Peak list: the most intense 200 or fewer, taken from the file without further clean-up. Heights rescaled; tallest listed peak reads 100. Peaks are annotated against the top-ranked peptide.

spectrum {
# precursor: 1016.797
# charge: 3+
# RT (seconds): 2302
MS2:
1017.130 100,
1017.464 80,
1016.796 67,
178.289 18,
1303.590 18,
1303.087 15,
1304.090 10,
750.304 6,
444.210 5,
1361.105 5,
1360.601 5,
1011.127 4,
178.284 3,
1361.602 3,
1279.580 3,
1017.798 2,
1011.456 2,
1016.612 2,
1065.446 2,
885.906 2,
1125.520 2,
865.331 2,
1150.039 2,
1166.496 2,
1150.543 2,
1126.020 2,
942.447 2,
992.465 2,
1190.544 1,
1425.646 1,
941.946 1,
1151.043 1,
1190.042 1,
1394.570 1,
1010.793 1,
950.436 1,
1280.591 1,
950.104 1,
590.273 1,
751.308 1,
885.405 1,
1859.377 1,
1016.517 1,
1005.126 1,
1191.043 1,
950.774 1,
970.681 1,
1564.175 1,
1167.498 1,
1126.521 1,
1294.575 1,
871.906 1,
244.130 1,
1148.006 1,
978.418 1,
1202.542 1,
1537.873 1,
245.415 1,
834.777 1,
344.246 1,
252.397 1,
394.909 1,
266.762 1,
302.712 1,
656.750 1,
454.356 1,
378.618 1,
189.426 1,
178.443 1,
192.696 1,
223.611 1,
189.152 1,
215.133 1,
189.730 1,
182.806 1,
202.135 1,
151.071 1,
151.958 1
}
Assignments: 590.27 (y5+) | 750.30 (y6+) | 865.33 (y7+) | 978.42 (y8+) | 1065.45 (y9+) | 1166.50 (y10+) | 1279.58 (y11+) | 1125.52 (y20++) | 1190.04 (y21++) | 1303.09 (y23++) | 1360.60 (y24++) | 950.10 (y25+++) | 444.21 (b4+) | 885.41 (b16++) | 941.95 (b17++) | 992.47 (b18++) | 1150.04 (b21++) | 1294.58 (y23-NH3++) | 1010.79 (precursor-H2O+++) | 1011.13 (precursor-NH3+++) | 1016.80 (precursor+++) | 244.13 (int(KD)) | 751.31 (y6+ M+1) | 885.91 (b16++ M+1) | 942.45 (b17++ M+1) | 950.44 (y25+++ M+1) | 950.77 (y25+++ M+2) | 1011.46 (precursor-NH3+++ M+1) | 1017.13 (precursor+++ M+1) | 1017.46 (precursor+++ M+2) | 1017.80 (precursor+++ M+3) | 1126.02 (y20++ M+1) | 1126.52 (y20++ M+2) | 1150.54 (b21++ M+1) | 1151.04 (b21++ M+2) | 1167.50 (y10+ M+1) | 1190.54 (y21++ M+1) | 1191.04 (y21++ M+2) | 1280.59 (y11+ M+1) | 1303.59 (y23++ M+1) | 1304.09 (y23++ M+2) | 1361.11 (y24++ M+1) | 1361.60 (y24++ M+2)
Likeliest peptide: AEKDPEEGGMRPNQMVLTSIDC(cam)PTC(cam)GR
Estimated confidence: strong, 90%
PTMs: carbamidomethylation on C22 and carbamidomethylation on C25 | Molecular formula: C122H202N38O45S4 | Calculated monoisotopic mass: 3047.3569 Da | Matched intensity: 88% | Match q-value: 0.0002 | Taxon: Escherichia coli | Stretches of unproven order: A1-E2, P5-E6, G8-V16, P23-R27

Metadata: Sample species: Escherichia coli. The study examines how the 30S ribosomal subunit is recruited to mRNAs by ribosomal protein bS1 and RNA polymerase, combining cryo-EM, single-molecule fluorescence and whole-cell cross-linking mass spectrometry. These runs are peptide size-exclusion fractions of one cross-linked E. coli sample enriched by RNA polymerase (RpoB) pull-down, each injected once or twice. Conditions of this sample: fraction: peptide SEC fraction 7. The protease here was trypsin. Instrument: Orbitrap Fusion Lumos; fragmentation: HCD.